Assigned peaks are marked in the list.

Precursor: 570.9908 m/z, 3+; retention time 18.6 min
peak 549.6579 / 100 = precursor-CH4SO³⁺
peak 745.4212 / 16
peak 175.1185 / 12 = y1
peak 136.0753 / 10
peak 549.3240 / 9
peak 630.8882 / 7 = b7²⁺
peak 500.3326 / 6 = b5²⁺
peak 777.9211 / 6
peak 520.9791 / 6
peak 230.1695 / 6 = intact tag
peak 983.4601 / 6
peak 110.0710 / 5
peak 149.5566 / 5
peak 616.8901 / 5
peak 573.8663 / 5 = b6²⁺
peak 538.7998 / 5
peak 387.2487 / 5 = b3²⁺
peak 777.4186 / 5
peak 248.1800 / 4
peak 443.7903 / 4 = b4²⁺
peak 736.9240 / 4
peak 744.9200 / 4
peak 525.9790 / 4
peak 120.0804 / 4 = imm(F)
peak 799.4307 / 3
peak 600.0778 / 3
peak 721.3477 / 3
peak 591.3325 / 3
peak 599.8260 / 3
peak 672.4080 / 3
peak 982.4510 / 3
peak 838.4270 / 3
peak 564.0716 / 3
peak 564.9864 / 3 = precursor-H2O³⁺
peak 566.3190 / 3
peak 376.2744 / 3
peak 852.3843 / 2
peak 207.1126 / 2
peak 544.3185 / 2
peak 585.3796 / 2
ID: (+229.16)-K(+229.16)GELLFNM(+15.99)ER - 99%
Monoisotopic mass: 1709.9540 Da | Cleavages seen: 6 of 9 | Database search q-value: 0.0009 | Organism: Chaetomium thermophilum | Neutral mass: 1709.951 Da

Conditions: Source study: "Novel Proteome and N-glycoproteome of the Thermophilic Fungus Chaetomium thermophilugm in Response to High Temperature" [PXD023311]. In terms of species, the sample is from Thermochaetoides thermophila. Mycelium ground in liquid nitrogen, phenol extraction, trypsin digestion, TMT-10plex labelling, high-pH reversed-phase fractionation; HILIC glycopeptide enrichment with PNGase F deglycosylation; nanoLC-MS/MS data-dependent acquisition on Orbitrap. Sample conditions: strain: CGMCC 3.17990; material: mycelium; medium: CCM medium; time: 3 days growth; temperature: 30, 50 and 55 °C mixed in one TMT set; fraction: 11. Digestion was done with trypsin. Run on Q Exactive Plus, fragmented with HCD.